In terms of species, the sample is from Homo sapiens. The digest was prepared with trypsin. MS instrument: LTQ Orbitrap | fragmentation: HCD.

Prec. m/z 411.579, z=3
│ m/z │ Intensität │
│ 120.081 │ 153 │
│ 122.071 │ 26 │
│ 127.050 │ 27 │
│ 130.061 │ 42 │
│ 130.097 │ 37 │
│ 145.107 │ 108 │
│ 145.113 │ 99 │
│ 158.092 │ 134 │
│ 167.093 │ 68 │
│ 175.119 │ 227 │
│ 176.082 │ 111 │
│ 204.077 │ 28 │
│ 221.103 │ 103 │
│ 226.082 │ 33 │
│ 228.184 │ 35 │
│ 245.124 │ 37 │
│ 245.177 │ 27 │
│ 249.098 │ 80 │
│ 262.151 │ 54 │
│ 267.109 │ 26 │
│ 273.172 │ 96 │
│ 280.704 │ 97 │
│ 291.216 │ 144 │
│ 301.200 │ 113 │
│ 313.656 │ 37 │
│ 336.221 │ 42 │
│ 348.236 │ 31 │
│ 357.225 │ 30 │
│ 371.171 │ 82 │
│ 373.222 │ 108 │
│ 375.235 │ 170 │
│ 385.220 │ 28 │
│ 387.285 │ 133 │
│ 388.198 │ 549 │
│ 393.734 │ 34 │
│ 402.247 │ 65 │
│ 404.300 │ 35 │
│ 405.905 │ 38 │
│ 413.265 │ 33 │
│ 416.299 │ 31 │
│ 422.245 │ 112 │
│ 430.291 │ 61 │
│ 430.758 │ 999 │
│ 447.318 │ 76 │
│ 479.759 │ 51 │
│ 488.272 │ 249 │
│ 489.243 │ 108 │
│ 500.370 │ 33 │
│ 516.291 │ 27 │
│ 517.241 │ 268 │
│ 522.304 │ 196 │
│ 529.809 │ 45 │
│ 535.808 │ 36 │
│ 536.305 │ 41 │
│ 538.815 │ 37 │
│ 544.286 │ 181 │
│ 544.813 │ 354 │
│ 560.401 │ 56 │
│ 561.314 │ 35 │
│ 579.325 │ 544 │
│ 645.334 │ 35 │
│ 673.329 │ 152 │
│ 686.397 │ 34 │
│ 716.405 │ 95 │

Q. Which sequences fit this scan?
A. (itraq4)-LDGNEIK(itraq4)R
Posterior probability: 99%

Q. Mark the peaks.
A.
* 158.092 = y_1-NH3
* 175.119 = y_1
* 280.704 = y_3(2+)
* 336.221 = y_4-H2O(2+)
* 373.222 = b_2
* 393.734 = y_5-NH3(2+)
* 402.247 = y_5(2+)
* 405.905 = p-NH3(3+)
* 422.245 = y_6-NH3(2+)
* 430.291 = y_2-NH3
* 430.758 = y_6(2+)
* 447.318 = y_2
* 479.759 = y_7-NH3(2+)
* 488.272 = y_7(2+)
* 516.291 = a_4
* 529.809 = b_7(2+)
* 544.286 = b_4
* 560.401 = y_3
* 645.334 = a_5
* 673.329 = b_5